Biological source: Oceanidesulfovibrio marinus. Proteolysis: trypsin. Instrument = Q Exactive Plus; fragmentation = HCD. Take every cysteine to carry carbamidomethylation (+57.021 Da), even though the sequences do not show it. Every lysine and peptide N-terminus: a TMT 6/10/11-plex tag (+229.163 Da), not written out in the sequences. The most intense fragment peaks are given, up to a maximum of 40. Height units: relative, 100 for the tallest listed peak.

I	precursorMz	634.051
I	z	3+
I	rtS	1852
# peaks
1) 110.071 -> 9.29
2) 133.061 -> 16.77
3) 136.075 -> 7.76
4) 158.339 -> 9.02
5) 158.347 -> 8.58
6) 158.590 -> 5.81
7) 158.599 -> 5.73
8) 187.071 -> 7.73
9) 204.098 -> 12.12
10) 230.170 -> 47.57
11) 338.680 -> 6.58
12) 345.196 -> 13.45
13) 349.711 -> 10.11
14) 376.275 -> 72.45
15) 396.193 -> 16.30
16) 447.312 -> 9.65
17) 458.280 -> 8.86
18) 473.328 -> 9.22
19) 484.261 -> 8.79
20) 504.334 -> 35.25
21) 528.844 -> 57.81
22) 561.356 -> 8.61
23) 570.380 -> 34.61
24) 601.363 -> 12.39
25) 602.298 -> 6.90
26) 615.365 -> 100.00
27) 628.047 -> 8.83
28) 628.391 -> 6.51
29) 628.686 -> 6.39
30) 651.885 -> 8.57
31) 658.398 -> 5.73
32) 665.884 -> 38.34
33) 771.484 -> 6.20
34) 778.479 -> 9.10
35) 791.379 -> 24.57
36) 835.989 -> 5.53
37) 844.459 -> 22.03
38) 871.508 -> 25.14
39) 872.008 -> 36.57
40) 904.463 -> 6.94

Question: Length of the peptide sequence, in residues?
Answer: 11 residues.

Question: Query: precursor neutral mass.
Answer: Multiplying (m/z − 1.00728) by 3 gives a neutral mass of 1899.131 Da.

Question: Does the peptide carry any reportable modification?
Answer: No, there is none to report.

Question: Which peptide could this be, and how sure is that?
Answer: DLGTLDKEPPK (0.99)

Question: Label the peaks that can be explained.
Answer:
230.170 tag ion
345.196 b1
376.275 y1
458.280 b2
473.328 y2
528.844 y5^2+
570.380 y3
601.363 b7^2+
628.047 parent-H2O^3+
665.884 b8^2+
778.479 y10^2+
844.459 b6

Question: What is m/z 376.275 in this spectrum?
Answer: The ion at m/z 376.275 is y1, corresponding to the last residue (K), charge 1+.

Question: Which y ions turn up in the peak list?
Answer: y1, y2, y3, y5 and y10.

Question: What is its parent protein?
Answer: Menaquinol oxidoreductase (DQK91_17355, A0A6P1ZGE3), residues 382 to 392.

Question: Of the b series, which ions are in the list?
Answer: b1, b2, b6, b7 and b8.